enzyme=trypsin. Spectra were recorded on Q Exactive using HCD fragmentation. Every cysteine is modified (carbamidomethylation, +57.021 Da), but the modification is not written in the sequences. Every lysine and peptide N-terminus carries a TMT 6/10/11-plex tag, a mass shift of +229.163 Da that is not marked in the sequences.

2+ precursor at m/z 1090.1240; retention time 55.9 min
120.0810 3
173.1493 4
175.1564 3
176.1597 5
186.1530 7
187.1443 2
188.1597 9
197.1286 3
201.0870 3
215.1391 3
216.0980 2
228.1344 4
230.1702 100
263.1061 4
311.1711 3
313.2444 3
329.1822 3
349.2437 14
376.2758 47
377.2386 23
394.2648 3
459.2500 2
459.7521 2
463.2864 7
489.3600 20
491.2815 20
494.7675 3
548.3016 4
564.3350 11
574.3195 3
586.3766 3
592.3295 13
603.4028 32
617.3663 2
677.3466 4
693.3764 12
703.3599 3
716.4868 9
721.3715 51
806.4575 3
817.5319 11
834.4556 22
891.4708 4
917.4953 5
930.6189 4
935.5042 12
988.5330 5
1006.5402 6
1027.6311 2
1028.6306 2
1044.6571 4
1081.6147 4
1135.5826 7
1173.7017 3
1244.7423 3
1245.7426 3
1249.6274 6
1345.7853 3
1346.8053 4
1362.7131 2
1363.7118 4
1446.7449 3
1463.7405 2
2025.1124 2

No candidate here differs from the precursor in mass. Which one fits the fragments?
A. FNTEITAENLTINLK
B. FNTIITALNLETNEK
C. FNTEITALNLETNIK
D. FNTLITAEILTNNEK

Candidate A, FNTEITAENLTINLK.

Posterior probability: 99%
Assignments: 376.28 = y1 | 489.36 = y2 | 603.40 = y3 | 716.49 = y4 | 817.53 = y5 | 930.62 = y6 | 1044.66 = y7 | 1173.70 = y8 | 1244.74 = y9 | 1345.79 = y10 | 377.24 = b1 | 491.28 = b2 | 592.33 = b3 | 721.37 = b4 | 834.46 = b5 | 935.50 = b6 | 1006.54 = b7 | 1135.58 = b8 | 1249.63 = b9 | 1362.71 = b10 | 586.38 = y3-NH3 | 1027.63 = y7-NH3 | 574.32 = b3-H2O | 703.36 = b4-H2O | 917.50 = b6-H2O | 988.53 = b7-H2O | 349.24 = a1 | 463.29 = a2 | 564.34 = a3 | 693.38 = a4 | 806.46 = a5 | 1081.61 = p-NH3++ | 187.14 = IT-CO internal | 197.13 = IT-H2O internal | 201.09 = AE internal | 215.14 = IT internal | 216.10 = NT internal | 228.13 = NL internal | 311.17 = NLT-H2O internal | 329.18 = NLT internal | 120.08 = F immonium | 230.17 = tag ion | 1028.63 = y7-NH3 M+1 | 1245.74 = y9 M+1 | 1363.71 = b10 M+1